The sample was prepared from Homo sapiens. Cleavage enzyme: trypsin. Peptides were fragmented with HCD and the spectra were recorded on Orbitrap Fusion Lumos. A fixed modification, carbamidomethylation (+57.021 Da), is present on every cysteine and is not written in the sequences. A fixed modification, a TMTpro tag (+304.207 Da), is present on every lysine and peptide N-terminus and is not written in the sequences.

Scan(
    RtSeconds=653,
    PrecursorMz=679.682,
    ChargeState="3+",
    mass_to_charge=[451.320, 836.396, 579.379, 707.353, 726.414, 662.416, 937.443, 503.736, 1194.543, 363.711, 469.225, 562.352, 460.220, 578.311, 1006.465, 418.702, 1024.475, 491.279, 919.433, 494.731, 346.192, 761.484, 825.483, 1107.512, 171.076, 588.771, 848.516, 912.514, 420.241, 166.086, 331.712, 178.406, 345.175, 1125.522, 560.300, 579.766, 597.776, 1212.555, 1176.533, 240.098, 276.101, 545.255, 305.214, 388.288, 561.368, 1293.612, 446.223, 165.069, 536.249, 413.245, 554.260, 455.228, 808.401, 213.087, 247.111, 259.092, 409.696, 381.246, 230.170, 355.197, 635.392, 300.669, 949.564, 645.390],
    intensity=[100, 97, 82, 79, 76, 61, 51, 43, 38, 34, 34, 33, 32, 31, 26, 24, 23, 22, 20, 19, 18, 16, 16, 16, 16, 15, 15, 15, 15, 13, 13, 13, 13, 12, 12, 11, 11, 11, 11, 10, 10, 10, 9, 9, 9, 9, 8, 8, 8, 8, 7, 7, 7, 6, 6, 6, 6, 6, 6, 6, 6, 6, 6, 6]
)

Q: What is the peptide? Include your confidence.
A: DASEETSTSVM(ox)QK
Confidence: secure
Runners-up: n/a

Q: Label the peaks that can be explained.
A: y(1) 451.320, y(2) 579.379, y(3) 726.414, y(3)^2 363.711, y(4) 825.483, y(4)^2 413.245, y(5) 912.514, b(1) 420.241, b(2) 491.279, b(3) 578.311, b(4) 707.353, b(5) 836.396, b(6) 937.443, b(7) 1024.475, b(8) 1125.522, b(9) 1212.555, y(2)-18 561.368, y(2)-17 562.352, y(3)-64 662.416, y(3)-64^2 331.712, y(3)-17^2 355.197, y(4)-64 761.484, y(4)-64^2 381.246, y(5)-64 848.516, y(6)-64 949.564, b(3)-18 560.300, b(6)-18 919.433, b(7)-18 1006.465, b(8)-18 1107.512, b(9)-18 1194.543, b(10)-18 1293.612, a(5) 808.401, int VM(ox) 247.111, int EE 259.092, int M(ox)Q 276.101, tag ion 305.214

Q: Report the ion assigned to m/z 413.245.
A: It is y(4)^2 at m/z 413.245: the last 4 residues (VMQK), charge 2+.